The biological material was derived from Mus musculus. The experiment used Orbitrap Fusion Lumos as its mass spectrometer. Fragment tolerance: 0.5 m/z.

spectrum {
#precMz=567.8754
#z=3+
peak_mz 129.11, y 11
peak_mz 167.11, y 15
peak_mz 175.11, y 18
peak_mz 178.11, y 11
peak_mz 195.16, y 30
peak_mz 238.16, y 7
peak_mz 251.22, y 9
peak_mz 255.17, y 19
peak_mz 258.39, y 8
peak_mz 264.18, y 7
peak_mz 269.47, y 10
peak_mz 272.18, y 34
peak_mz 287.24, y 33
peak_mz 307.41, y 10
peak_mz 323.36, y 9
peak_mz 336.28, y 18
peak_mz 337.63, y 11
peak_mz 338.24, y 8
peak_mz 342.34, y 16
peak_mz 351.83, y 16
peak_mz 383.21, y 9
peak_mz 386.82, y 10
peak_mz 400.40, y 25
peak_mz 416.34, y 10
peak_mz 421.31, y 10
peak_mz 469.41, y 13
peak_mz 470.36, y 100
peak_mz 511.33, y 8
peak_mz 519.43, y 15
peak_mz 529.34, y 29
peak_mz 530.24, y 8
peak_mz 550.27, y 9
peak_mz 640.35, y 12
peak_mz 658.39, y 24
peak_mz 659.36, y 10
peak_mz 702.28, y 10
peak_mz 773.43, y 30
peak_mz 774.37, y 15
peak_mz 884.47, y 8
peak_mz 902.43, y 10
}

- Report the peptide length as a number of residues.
  14 amino acid residues.

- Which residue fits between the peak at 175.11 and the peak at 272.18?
  Difference 97.07, in line with proline (P) (residue mass 97.05).

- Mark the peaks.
  167.11: a2+, 175.11: y1+, 195.16: b2+, 255.17: y2-NH3+, 272.18: y2+, 287.24: b6-H3PO4++, 336.28: b6++, 351.83: b7-H3PO4++, 416.34: b8-H3PO4++, 511.33: y4-H2O+, 529.34: y4+, 530.24: y4+ 13C, 640.35: y5-H2O+, 658.39: y5+, 659.36: y5+ 13C, 702.28: b7-H3PO4+, 773.43: y6+, 774.37: y6+ 13C, 884.47: y7-H2O+, 902.43: y7+

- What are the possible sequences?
  GHGHS(ph)DEEDEEQPR
Reliability: very high

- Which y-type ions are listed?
  y1, y2, y4, y5, y6 and y7.

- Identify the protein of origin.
  DDB1- and CUL4-associated factor 8 (Dcaf8, Q8N7N5), residues 96 to 109.